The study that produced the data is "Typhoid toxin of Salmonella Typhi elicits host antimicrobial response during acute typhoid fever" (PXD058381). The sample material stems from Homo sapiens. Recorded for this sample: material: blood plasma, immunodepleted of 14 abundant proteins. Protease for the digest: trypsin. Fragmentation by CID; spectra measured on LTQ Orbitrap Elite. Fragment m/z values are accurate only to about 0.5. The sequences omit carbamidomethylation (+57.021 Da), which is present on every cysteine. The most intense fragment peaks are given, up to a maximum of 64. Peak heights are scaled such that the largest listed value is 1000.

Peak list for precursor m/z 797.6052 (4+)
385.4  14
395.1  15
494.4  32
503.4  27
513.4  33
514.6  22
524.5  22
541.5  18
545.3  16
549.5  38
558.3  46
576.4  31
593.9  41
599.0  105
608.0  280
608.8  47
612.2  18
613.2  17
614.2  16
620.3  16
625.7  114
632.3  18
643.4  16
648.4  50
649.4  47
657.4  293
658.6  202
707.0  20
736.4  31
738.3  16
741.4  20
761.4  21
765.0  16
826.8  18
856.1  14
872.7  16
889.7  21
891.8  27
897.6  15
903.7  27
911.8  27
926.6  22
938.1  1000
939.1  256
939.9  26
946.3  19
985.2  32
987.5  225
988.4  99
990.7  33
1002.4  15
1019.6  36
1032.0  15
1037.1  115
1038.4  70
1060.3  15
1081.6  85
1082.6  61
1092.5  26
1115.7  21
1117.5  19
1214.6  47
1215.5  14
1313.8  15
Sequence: HPYTGPSCSQVVPVCRPNPCQN(+0.98)GATCSR (very low); else HPYTGPSCSQVVPVCRPN(+0.98)PCQNGATCSR (very low)
Neutral mass: 3186.392 Da
Fragment matches (first sequence):
ion	m/z
b9++	494.4
b10++	558.3
b11-H2O++	599.0
b11++	608.0
y16+++	625.7
b12++	657.4
y15++	889.7
y16++	938.1
y26+++	985.2
y17++ or b9	987.5
y18++	1037.1
b10	1115.7
b11	1214.6
b11 M+1	1215.5